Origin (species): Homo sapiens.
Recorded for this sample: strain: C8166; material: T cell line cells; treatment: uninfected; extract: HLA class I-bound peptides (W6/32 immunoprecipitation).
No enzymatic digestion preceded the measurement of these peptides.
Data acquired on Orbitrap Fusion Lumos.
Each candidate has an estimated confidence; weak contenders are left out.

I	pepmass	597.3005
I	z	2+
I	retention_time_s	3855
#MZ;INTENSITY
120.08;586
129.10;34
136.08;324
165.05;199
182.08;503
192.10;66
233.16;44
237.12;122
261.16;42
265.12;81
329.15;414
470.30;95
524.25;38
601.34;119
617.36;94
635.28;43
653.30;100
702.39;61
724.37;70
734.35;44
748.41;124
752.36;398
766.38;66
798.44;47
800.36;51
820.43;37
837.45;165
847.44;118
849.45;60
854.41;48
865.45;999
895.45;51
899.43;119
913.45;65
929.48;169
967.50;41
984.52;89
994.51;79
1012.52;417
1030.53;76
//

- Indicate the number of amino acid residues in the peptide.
  Peptide length = 9 residues.

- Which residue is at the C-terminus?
  That is tyrosine (Y).

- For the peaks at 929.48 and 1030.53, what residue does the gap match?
  The gap amounts to 101.05; the matching residue is threonine (T) at residue mass 101.05.

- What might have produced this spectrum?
  YTMKEVLFY
Probability correct: 99%

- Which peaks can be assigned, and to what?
  - 865.45: b(7)
- 120.08: imm F
- 182.08: y(1)
- 1012.52: b(8)
- 329.15: y(2)
- 752.36: b(6)
- 136.08: imm Y
- 929.48: y(7)
- 837.45: a(7)
- 237.12: a(2)
- 847.44: b(7)-H2O
- 653.30: b(5)
- 470.30: internal-KEVL
- 984.52: a(8)
- 265.12: b(2)
- 994.51: b(8)-H2O
- 1030.53: y(8)
- 724.37: a(6)
- 798.44: y(6)
- 233.16: internal-LF-CO
- 734.35: b(6)-H2O
- 635.28: b(5)-H2O
- 261.16: internal-LF
- 524.25: b(4)

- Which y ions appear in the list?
  y1, y2, y6, y7 and y8.